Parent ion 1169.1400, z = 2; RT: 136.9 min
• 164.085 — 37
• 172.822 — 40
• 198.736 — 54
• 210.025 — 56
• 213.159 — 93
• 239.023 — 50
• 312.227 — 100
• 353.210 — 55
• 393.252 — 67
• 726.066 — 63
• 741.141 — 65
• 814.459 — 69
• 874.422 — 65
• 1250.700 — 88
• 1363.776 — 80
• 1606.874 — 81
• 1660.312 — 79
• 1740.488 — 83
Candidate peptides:
1. VLVASNFNEIALDETKTVFVK (0.90)
PTMs: none; Chemical formula: C107H173N25O33; Error: +1.1 ppm; Bond coverage: 6 of 20; From protein: Protein disulfide-isomerase 1 (pdi-1, Q17967); Residues: 367-387
Ion assignments:
393.252  y3
1250.700  y11
1363.776  y12
1606.874  y14
213.159  b2
312.227  b3

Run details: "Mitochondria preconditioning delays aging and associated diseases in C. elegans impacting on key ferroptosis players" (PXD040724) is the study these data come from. The sample originates from Caenorhabditis elegans. Sample details: material: whole worms; extract: tryptic digest of worm lysate. The protease used was trypsin. Which instrument? Q Exactive.